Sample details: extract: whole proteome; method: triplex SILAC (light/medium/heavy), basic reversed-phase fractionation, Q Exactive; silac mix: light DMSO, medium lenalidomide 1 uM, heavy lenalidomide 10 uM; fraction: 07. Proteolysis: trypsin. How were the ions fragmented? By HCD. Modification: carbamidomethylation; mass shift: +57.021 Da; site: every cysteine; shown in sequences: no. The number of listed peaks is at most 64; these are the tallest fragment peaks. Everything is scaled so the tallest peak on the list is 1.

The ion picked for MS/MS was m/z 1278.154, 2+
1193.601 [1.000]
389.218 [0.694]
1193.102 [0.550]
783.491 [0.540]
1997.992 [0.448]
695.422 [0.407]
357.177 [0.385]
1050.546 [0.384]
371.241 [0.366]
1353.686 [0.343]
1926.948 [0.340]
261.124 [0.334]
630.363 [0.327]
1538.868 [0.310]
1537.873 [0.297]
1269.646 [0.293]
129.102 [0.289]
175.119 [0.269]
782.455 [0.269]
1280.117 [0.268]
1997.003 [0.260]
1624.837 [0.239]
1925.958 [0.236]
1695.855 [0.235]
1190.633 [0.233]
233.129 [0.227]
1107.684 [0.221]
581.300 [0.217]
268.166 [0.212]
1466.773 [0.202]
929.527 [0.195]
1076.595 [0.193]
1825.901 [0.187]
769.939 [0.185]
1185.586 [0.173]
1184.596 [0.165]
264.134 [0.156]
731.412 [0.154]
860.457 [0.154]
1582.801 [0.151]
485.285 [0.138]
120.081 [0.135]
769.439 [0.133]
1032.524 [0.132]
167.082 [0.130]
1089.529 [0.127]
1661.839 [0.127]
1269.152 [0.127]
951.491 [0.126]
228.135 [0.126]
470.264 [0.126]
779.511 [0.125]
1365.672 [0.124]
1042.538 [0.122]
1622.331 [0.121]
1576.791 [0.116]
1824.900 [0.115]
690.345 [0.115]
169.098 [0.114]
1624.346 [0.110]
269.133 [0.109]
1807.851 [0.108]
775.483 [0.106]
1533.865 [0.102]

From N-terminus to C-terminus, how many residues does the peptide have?
22 residues in total.

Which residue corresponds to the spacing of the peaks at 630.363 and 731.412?
The separation is 101.049, consistent with threonine (T) at residue mass 101.048.

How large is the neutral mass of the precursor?
The neutral mass is 2554.293 Da, from (m/z − 1.00728) × 2.

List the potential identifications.
GLPYKATENDIYNFFSPLNPVR (near certain, 99%)

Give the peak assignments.
120.081 = imm. F, 175.119 = y_1, 228.135 = int LN, 233.129 = int PY-CO, 261.124 = int PY, 268.166 = b_3, 371.241 = y_3, 389.218 = int PYK, 485.285 = y_4, 630.363 = b_6, 690.345 = int PYKATE, 695.422 = y_6, 731.412 = b_7, 782.455 = y_7, 860.457 = b_8, 929.527 = y_8, 1076.595 = y_9, 1089.529 = b_10, 1184.596 = b_11-H2O, 1185.586 = b_11-NH3, 1190.633 = y_10, 1193.102 = y_20^2, 1193.601 = y_20^2 M+1, 1269.152 = parent-H2O^2, 1269.646 = parent-NH3^2, 1365.672 = b_12, 1466.773 = y_12, 1695.855 = y_14, 1824.900 = y_15, 1825.901 = y_15 M+1, 1925.958 = y_16, 1926.948 = y_16 M+1

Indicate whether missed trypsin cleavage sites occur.
It contains 1, located after K5.

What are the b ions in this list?
b3, b6, b7, b8, b10 and b12.

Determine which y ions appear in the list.
y1, y3, y4, y6, y7, y8, y9, y10, y12, y14, y15, y16 and y20.

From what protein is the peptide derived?
Heterogeneous nuclear ribonucleoprotein F (HNRNPF, P52597), residues 295 to 316.